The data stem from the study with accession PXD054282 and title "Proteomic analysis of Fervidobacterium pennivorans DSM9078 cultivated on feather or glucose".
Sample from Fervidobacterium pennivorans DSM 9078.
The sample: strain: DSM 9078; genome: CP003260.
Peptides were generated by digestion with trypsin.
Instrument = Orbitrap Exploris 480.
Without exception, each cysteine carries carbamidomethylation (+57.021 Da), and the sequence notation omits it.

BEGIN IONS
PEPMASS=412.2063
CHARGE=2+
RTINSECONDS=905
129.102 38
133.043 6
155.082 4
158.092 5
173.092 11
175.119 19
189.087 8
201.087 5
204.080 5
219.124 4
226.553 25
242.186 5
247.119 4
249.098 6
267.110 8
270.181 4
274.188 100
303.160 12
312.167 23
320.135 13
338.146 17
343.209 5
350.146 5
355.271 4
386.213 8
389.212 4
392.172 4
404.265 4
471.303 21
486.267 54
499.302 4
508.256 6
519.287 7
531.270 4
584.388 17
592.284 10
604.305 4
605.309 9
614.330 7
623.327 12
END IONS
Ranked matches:
1. AEHPDVR (high, 98%)
PTMs: none
Formula: C34H54N12O12
Monoisotopic mass: 822.3984 Da
Precursor error: -0.4 ppm
Share of listed intensity explained: 57%
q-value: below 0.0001
From protein: Pyruvate synthase subunit PorA (Ferpe_1201, H9UCP6)
Residues: 154-160
Organism: Fervidobacterium pennivorans
Measured neutral mass: 822.398 Da
Assignments:
mz,ion
158.092,y1-NH3+
173.092,a2+
175.119,y1+
201.087,b2+
249.098,int. EH-H2O
267.110,int. EH
274.188,y2+
303.160,y5-H2O++
312.167,y5++
320.135,b3-H2O+
338.146,b3+
350.146,int. HPD
389.212,y3+
486.267,y4+
623.327,y5+